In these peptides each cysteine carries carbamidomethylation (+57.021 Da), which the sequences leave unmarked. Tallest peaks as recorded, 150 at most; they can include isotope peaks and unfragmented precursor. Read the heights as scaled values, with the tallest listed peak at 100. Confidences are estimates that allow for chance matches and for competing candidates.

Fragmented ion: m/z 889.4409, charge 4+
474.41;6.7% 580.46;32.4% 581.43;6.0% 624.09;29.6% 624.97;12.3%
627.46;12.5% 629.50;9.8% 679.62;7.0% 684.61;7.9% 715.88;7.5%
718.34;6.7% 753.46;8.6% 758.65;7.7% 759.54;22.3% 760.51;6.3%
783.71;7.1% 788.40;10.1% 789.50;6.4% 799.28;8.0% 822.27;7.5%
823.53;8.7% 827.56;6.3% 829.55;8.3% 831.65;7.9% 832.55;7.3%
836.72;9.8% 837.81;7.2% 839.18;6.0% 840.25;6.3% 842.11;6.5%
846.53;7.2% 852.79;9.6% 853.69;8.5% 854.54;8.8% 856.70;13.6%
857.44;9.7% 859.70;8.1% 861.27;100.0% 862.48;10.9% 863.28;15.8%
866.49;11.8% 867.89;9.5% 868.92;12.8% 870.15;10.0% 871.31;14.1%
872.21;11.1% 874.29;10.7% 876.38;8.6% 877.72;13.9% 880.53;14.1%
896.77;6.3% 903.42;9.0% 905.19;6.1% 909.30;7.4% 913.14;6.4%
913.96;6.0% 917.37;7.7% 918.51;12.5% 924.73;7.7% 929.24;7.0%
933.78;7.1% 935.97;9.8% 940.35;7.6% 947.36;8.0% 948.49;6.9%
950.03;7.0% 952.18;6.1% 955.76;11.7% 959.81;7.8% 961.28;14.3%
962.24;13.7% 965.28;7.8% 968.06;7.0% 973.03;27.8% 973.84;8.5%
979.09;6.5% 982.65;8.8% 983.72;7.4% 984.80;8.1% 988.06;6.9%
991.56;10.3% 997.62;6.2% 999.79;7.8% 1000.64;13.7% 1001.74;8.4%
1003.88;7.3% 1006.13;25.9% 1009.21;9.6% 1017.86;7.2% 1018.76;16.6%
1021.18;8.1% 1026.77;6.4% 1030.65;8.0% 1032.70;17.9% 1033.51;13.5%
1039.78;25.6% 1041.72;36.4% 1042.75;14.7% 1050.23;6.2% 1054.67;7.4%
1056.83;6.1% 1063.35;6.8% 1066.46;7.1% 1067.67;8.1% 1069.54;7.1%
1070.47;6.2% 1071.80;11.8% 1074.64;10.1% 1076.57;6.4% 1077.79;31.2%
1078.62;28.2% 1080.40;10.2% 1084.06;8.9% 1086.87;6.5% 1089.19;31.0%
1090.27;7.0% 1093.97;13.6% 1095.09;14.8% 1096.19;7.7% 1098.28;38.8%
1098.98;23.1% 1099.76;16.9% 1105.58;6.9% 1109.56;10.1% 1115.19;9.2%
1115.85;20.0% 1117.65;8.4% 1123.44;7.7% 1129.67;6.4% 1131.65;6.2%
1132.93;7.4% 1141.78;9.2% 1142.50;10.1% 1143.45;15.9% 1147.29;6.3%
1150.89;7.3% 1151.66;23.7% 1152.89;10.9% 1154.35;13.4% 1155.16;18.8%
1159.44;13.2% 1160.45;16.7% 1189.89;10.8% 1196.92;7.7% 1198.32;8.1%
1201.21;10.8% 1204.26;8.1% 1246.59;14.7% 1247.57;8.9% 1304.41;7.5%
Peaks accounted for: 718.34 y6, 753.46 b7, 866.49 b8, 1041.72 b17++, 1077.79 y27+++, 1089.19 b18-H2O++, 1095.09 y18++, 1098.28 b18++, 1151.66 y19++, 1160.45 y10, 1198.32 b20++, 1201.21 y20++, 1246.59 b21++
Call: IPLNTVDLCQVLEEWRDLISPDN(deam)DAEKENK (confidence 30%); else IPLNTVDLCQVLEEWRDLISPDNDAEKEN(deam)K (confidence 25%); else IPLNTVDLCQVLEEWR(cit)DLISPDNDAEKENK (confidence 20%)

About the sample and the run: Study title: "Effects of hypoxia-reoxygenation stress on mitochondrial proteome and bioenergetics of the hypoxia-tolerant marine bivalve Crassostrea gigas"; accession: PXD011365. The origin of the sample is Magallana gigas. Protein cleavage by trypsin. Fragment masses are of low resolution, good to about 0.5 m/z.